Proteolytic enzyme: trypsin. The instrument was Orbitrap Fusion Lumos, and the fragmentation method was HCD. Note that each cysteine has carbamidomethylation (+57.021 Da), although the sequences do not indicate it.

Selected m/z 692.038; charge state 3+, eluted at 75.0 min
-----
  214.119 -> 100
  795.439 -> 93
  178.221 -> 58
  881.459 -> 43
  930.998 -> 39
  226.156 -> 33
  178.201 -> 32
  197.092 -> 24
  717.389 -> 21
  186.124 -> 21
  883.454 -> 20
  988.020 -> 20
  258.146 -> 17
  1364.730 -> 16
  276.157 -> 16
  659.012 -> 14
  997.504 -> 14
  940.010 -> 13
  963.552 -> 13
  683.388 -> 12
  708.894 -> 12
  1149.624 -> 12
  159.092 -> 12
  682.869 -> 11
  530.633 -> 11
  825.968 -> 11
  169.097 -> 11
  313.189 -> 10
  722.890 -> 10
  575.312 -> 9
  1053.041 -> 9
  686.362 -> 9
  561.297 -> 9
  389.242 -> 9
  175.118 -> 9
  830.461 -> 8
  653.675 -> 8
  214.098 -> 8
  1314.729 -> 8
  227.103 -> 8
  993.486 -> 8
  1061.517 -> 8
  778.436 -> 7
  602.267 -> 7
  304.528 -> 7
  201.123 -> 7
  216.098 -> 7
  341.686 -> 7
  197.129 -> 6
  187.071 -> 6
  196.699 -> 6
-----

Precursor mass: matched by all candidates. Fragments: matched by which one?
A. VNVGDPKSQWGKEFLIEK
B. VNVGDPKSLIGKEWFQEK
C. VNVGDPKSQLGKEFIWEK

The answer is A.

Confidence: 0.99
Annotated peaks: 159.092 immonium W; 186.124 a2; 197.092 b2-NH3; 214.119 b2; 216.098 int(SQ); 226.156 int(PK); 258.146 y2-H2O; 276.157 y2; 313.189 b3; 389.242 y3; 575.312 y9²⁺; 659.012 y17³⁺; 682.869 y11²⁺; 686.362 precursor-NH3³⁺; 778.436 y6; 795.439 y13²⁺; 881.459 y15²⁺; 930.998 y16²⁺; 963.552 y8; 988.020 y17²⁺; 1149.624 y9; 1364.730 y11